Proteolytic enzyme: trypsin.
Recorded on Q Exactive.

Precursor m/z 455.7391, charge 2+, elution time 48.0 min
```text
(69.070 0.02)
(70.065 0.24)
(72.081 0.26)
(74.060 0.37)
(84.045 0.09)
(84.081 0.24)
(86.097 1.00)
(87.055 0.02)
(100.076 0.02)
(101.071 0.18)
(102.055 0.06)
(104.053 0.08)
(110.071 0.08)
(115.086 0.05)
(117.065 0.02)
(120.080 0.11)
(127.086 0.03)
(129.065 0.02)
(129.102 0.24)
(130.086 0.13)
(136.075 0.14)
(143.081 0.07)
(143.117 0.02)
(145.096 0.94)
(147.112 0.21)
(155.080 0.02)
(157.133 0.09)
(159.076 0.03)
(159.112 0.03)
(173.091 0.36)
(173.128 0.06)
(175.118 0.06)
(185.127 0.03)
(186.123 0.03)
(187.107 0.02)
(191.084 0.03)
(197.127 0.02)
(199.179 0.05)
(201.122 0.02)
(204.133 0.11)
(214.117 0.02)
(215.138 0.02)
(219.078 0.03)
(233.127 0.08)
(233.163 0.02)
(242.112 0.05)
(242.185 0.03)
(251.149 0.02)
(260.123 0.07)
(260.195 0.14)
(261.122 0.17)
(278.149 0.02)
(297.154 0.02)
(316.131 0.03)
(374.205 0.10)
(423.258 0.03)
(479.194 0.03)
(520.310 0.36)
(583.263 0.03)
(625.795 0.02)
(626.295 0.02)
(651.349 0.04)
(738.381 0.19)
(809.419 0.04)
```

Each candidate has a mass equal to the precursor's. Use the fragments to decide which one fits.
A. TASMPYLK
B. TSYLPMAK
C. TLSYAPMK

TASMPYLK (A). The b and y ion matches total 9 for A, 2 for B and 4 for C.

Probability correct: 0.99
Fragment annotation: {"y1": 147.112, "y2": 260.195, "y3": 423.258, "y4": 520.310, "y5": 651.349, "y6": 738.381, "y7": 809.419, "b2": 173.091, "b3": 260.123, "y1-H2O": 129.102, "y1-NH3": 130.086, "y2-H2O": 242.185, "b2-H2O": 155.080, "b3-H2O": 242.112, "a1": 74.060, "a2": 145.096, "AS internal": 159.076, "SM-CO internal": 191.084, "SM internal": 219.078, "PY-CO internal": 233.127, "PY internal": 261.122, "SMP internal": 316.131, "PYL internal": 374.205, "SMPY internal": 479.194, "immonium P": 70.065, "immonium K-NH3": 84.081, "immonium L/I": 86.097, "immonium M": 104.053, "immonium Y": 136.075}